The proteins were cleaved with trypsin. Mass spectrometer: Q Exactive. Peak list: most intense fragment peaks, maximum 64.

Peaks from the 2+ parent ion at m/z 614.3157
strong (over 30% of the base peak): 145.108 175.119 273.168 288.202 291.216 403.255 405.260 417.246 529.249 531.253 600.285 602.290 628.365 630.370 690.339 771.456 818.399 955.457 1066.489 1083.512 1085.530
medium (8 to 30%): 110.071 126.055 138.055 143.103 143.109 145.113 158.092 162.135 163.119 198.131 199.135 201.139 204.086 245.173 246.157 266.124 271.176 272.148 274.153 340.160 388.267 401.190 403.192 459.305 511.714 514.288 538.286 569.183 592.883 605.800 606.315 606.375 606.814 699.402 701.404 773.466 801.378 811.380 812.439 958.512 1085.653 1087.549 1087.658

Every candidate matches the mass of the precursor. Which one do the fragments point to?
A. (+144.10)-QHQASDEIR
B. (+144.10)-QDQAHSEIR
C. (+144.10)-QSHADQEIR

(A)
Matched b and y ion counts: 9 for A, 6 for B and 6 for C.

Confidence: 99%
Marked peaks:
* 175.119 = y1
* 288.202 = y2
* 417.246 = y3
* 690.339 = y6
* 818.399 = y7
* 955.457 = y8
* 273.168 = b1
* 538.286 = b3
* 811.380 = b6
* 158.092 = y1-NH3
* 271.176 = y2-NH3
* 801.378 = y7-NH3
* 401.190 = y7-NH3++
* 245.173 = a1
* 605.800 = parent-NH3++
* 110.071 = immonium H
* 145.108 = tag ion